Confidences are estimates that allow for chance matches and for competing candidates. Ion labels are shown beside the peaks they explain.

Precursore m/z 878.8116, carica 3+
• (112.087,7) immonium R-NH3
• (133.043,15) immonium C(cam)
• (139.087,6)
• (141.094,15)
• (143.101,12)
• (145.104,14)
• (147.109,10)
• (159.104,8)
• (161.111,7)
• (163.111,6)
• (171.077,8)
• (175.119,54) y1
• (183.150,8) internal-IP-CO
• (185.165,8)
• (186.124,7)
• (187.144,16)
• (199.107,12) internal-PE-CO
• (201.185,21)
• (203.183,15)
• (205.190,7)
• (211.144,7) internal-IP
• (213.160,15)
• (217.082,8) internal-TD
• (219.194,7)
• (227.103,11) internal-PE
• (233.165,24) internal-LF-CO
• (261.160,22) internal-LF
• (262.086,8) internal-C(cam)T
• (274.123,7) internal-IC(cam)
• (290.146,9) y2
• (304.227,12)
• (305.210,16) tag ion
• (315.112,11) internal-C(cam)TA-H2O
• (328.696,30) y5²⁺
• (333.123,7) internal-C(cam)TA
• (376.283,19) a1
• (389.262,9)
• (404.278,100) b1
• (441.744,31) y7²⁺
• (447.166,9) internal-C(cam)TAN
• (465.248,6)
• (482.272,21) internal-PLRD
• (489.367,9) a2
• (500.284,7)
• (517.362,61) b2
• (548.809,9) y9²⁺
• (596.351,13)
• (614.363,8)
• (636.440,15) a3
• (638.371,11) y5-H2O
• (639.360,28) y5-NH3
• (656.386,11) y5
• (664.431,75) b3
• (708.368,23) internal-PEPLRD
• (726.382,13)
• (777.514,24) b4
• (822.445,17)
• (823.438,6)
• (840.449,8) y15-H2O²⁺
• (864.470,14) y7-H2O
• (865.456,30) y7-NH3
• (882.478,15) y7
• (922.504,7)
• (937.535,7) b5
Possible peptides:
1. (itraq8)-VLFIC(cam)TANVTDTIPEPLRDR, 99%
Modified residues: an iTRAQ 8-plex tag on the N-terminus and carbamidomethylation on C5 | Chemical formula: C109[13C]7H192N31[15N]O35S | Explained intensity: 73% | Bonds covered: 10 of 19 | Neutral mass: 2633.413 Da | Residues the ladder does not order: T6-D11, T12-I13, P14-E15, P16-R18

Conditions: Sample species: Rattus rattus. The protease here was trypsin. Acquired on LTQ Orbitrap Velos with HCD.